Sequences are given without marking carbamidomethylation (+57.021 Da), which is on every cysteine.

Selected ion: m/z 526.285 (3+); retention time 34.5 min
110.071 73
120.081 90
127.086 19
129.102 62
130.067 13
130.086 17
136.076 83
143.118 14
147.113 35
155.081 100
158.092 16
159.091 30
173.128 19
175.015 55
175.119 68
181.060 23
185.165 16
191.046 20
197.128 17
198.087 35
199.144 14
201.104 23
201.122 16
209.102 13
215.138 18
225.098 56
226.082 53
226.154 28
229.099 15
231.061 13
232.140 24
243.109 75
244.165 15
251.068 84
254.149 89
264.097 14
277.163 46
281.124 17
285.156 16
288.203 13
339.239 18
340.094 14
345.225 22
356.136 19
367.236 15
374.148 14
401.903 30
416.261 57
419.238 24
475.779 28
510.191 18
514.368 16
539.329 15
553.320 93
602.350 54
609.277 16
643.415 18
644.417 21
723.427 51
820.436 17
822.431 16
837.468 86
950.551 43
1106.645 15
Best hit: QNMPGVINGIHALGR
How sure: 0.99
Modified residues: none | Elemental formula: C67H113N23O19S | Monoisotopic mass: 1575.8304 Da | Bonds covered: 11 of 14 | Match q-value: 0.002 | Order not fixed by the main ion series: Q1-N2, G5-V6, G9-I10
Matched peaks:
175.119 y1 +R
232.140 y2 +G
345.225 y3 +L
416.261 y4 +A
553.320 y5 +H
277.163 y5++
723.427 y7 +GI
837.468 y8 +N
419.238 y8++
950.551 y9 +I
475.779 y9++
1106.645 y11 +GV
602.350 y12++ +P
401.903 y12+++
243.109 b2 +QN
374.148 b3 +M
158.092 y1-NH3
820.436 y8-NH3
225.098 b2-H2O
226.082 b2-NH3
356.136 b3-H2O
609.277 b6-H2O
127.086 PG-CO internal
155.081 PG internal
201.104 MP-CO internal
209.102 HA internal
229.099 MP internal
254.149 PGV internal
285.156 ING internal
367.236 PGVI internal
110.071 imm. H

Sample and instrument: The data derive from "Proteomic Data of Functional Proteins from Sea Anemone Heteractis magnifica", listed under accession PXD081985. Protease used: trypsin. Instrument: Q Exactive (fragmentation by HCD).